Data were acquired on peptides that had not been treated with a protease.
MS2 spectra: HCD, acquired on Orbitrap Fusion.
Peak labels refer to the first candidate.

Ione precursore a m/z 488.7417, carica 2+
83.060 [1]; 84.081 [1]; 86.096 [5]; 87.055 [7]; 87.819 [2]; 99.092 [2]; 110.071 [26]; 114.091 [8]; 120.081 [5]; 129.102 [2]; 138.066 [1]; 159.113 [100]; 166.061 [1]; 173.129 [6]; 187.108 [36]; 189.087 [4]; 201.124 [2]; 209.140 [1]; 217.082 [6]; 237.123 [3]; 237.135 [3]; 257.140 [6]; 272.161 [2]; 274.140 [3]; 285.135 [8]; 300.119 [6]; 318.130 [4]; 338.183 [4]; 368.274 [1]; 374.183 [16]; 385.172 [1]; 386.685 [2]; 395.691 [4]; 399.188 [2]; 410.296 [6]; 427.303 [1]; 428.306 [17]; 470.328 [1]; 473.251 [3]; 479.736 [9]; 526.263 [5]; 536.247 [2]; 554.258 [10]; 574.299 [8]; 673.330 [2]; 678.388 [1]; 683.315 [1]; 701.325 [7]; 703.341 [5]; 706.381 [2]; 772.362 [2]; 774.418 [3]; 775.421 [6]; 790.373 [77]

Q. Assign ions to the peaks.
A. y(2)+ +FA 237.123, y(3)+ +H 374.183, y(4)+ +V 473.251, y(5)+ +T 574.299, y(6)+ +E 703.341, y(7)+ +S 790.373, y(7)++ 395.691, b(2)+ +SV 187.108, b(3)+ +S 274.140, y(7)-H2O+ 772.362, y(7)-H2O++ 386.685, b(4)-H2O+ 385.172, a(2)+ 159.113, parent-H2O++ 479.736, internal TV-CO 173.129, internal SE-CO 189.087, internal TV 201.124, internal VH-CO 209.140, internal SE 217.082, internal VH 237.135, internal HF-CO 257.140, internal HF 285.135, internal SET-H2O 300.119, internal SET 318.130, internal TVH 338.183, immonium H 110.071, immonium F 120.081

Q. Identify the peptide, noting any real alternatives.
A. {"SVSETVHFA": "near certain"}

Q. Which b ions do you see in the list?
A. b2 and b3.

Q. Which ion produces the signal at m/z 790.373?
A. m/z 790.373, ion y(7)+, the last 7 residues (SETVHFA), charge 1+.

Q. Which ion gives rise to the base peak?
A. The signal at m/z 159.113 is annotated a(2)+: the first 2 residues (SV), charge 1+, minus CO.

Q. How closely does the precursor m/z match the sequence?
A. A theoretical m/z of 488.7404 puts the error at +2.7 ppm.